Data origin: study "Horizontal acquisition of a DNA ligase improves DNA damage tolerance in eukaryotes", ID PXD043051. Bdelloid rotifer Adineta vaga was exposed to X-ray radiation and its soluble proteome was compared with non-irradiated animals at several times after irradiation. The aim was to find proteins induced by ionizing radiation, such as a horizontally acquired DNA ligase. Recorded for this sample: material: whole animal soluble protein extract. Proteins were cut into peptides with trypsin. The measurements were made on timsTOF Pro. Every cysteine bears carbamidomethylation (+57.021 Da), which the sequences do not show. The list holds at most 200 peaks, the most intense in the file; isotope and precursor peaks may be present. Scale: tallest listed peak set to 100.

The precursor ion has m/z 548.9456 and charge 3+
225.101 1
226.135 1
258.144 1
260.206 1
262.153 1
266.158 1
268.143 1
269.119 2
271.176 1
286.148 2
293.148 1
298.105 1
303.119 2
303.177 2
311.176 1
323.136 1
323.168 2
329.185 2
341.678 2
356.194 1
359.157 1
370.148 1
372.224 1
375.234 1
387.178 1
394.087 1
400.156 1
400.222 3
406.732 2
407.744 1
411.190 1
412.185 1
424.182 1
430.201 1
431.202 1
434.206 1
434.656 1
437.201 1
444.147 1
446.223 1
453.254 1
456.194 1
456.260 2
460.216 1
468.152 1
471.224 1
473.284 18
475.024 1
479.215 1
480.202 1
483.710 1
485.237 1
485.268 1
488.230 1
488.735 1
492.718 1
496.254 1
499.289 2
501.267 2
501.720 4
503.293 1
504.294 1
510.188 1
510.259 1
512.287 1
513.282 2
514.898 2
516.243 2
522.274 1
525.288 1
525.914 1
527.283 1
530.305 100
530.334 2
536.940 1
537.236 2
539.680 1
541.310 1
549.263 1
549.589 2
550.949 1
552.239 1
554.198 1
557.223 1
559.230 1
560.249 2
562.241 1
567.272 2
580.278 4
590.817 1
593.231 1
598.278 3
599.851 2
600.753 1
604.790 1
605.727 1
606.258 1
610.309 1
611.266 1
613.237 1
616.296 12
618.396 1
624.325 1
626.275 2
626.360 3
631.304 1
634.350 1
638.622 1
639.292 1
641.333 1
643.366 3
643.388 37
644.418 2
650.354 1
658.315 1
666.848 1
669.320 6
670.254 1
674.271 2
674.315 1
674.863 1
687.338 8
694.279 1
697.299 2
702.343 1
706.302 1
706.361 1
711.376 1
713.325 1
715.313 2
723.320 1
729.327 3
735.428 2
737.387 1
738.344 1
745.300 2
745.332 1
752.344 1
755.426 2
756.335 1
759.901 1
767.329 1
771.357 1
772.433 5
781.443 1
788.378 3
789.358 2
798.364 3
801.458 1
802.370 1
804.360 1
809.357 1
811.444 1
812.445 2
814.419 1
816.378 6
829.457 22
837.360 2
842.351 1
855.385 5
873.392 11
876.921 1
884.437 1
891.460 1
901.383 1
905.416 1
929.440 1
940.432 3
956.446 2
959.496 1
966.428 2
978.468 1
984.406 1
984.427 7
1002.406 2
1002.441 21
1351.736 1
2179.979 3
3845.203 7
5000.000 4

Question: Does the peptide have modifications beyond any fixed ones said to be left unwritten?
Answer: The answer is no.

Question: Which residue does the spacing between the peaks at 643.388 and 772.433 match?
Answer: A residue mass of 129.043, that of glutamate (E), matches the observed gap of 129.045.

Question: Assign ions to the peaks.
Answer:
b2 258.144
internal-KAA 271.176
y2-NH3 286.148
y2 303.177
b3-H2O 311.176
b3 329.185
internal-GGLQ 356.194
internal-AATD 359.157
a4 372.224
b4 400.222
b9^2 437.201
y4-NH3 456.260
y4 473.284
b10-H2O^2 492.718
b5 501.267
b10^2 501.720
y5-NH3 513.282
y5 530.305
b6-H2O 598.278
b6 616.296
y6-NH3 626.360
y6 643.388
b7-H2O 669.320
b7 687.338
y7 772.433
a8 788.378
b8-H2O 798.364
y8-H2O 811.444
b8 816.378
y8 829.457
b9-H2O 855.385
b9 873.392
b10-H2O 984.427
b10 1002.441

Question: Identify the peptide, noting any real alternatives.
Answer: EKAATDAEGEIGGLQR - 99%

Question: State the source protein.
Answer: Tropomyosin (EDS130_LOCUS26412, A0A814XVR1, Adineta ricciae), residues 85 to 100.